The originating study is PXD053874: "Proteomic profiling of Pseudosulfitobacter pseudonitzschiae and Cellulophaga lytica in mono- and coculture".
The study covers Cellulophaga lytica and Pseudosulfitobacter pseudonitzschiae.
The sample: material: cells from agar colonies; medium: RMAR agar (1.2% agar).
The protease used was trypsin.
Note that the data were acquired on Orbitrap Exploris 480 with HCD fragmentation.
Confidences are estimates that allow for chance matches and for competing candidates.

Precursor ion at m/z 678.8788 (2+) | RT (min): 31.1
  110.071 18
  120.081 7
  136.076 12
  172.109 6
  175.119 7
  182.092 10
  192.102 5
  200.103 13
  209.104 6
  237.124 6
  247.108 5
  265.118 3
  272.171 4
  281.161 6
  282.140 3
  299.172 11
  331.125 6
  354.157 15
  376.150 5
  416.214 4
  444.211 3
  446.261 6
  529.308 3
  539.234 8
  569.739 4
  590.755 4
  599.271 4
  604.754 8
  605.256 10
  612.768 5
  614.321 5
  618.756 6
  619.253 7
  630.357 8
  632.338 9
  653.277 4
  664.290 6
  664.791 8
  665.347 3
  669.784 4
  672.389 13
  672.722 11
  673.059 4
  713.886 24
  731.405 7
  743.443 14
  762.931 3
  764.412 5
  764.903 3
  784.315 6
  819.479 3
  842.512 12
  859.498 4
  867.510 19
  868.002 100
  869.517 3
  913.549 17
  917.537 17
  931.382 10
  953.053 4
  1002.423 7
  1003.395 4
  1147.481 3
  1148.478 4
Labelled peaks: 175.119 is y1, 272.171 is y2, 529.308 is y5, 630.357 is y6, 743.443 is y7, 842.512 is y8, 913.549 is y9, 331.125 is b4, 444.211 is b5, 614.321 is b7, 416.214 is a5
ID: AGSDIAVITSGIPR - high
Matched intensity: 15% | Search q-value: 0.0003 | Observed mass: 1355.743 Da | Peptide ends: one end was not made by the enzyme | Residues whose order the peaks leave open: A1-D4, S10-I12